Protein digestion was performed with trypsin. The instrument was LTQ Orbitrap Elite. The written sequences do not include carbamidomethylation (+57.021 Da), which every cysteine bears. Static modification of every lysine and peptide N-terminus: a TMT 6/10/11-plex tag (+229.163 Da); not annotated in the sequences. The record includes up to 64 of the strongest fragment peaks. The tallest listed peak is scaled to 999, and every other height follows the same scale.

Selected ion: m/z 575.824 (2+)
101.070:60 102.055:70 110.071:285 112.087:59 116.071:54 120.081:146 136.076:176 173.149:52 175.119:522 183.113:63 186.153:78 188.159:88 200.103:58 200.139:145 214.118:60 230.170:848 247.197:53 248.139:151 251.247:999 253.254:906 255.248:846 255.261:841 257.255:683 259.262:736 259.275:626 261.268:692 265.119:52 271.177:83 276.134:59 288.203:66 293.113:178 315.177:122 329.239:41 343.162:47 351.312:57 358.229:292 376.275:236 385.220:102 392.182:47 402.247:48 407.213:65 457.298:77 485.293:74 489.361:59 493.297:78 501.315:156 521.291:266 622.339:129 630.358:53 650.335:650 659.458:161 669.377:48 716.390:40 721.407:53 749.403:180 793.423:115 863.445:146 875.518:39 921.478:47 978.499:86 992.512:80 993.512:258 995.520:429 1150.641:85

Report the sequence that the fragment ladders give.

The precursor m/z of 575.824 at charge 2+ translates to a neutral mass of 1149.633 Da.

y-ion series, C-terminus onward, starting at 19.018 (water plus a proton):
y1 175.119: +156.101 = R
y2 288.203: +113.084 = L/I
y3 402.247: +114.044 = N
y4 501.315: +99.068 = V
y5 630.358: +129.043 = E
y6 793.423: +163.065 = Y
Mass difference, last y ion to MH+: 357.22 = Q with the terminal +229.16

b series read N-terminus first; origin at a proton (1.007):
b1 358.229: +357.222 = Q with the terminal +229.16
b2 521.291: +163.062 = Y
b3 650.335: +129.044 = E
b4 749.403: +99.068 = V
b5 863.445: +114.042 = N
From the end of the b ladder to the whole peptide (MH+, less water): 269.19 = a mass that would fit L/I + R

The matching peptide is QYEVNIR; 1149.635 Da is its calculated mass. Telling L from I takes more than these masses.

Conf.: 0.98
Annotation:
y1	175.119
y2	288.203
y3	402.247
y4	501.315
y5	630.358
y6	793.423
b1	358.229
b2	521.291
b3	650.335
b4	749.403
b5	863.445
y2-NH3	271.177
y3-NH3	385.220
a2	493.297
a3	622.339
a4	721.407
prec	1150.641
int(EVN)	343.162
int(YEV)	392.182
immonium Q	101.070
immonium E	102.055
immonium R-NH3	112.087
immonium Y	136.076
tag ion	230.170